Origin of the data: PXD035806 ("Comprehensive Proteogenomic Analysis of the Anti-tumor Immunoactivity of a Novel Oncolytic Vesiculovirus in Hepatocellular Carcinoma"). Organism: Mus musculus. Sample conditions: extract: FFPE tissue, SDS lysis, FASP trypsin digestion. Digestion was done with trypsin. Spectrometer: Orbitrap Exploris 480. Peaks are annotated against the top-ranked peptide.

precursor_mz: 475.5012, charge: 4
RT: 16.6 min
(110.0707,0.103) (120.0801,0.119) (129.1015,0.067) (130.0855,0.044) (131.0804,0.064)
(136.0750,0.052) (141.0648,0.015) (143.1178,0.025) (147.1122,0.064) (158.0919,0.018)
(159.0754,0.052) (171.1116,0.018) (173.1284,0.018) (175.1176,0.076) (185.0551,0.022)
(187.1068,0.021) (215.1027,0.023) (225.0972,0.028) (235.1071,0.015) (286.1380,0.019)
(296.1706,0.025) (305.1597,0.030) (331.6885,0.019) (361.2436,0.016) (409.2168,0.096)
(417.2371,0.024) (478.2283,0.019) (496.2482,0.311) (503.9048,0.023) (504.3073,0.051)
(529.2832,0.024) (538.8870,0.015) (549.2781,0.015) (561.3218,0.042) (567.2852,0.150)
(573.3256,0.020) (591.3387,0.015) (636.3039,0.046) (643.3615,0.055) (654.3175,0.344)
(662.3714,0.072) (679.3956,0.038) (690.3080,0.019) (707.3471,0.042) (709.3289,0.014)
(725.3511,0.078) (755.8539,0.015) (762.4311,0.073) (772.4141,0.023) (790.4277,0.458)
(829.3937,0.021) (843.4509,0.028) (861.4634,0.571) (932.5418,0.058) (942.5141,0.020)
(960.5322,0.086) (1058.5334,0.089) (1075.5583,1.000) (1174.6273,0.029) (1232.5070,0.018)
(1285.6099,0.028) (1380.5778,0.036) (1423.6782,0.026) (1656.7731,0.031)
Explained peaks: {"175.1176": "y1 +R", "409.2168": "y3 +SF", "496.2482": "y4 +S", "567.2852": "y5 +A", "654.3175": "y6 +S", "725.3511": "y7 +A", "549.2781": "y16+++", "591.3387": "b5", "296.1706": "b5++", "662.3714": "b6 +A", "331.6885": "b6++", "790.4277": "b7 +Q", "861.4634": "b8 +A", "960.5322": "b9 +V", "1075.5583": "b10 +D", "1174.6273": "b11 +V", "158.0919": "y1-NH3", "305.1597": "y2-NH3", "636.3039": "y6-H2O", "707.3471": "y7-H2O", "573.3256": "b5-H2O", "772.4141": "b7-H2O", "843.4509": "b8-H2O", "942.5141": "b9-H2O", "1058.5334": "b10-NH3", "529.2832": "b10-H2O++", "762.4311": "a7", "932.5418": "a9", "131.0804": "SA-CO internal", "141.0648": "SA-H2O internal", "143.1178": "AV-CO internal", "159.0754": "SA internal", "171.1116": "AV internal", "187.1068": "VD-CO internal", "215.1027": "VD internal", "225.0972": "HS internal", "235.1071": "SF internal", "286.1380": "AVD internal", "110.0707": "imm(H)", "120.0801": "imm(F)"}
Top hit: RPLHSAQAVDVASASSFR
Confidence: almost certain
Elemental formula: C81H131N27O26
Calculated monoisotopic mass: 1897.9759 Da
Precursor mass error: -0.1 ppm
Intensity explained: 85%
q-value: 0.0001
Protein match: Aminopeptidase B (Rnpep, Q8VCT3)
Location: 15-32
Precursor neutral mass: 1897.976 Da
Order not fixed by the main ion series: R1-P2, L3-S5, S16-F17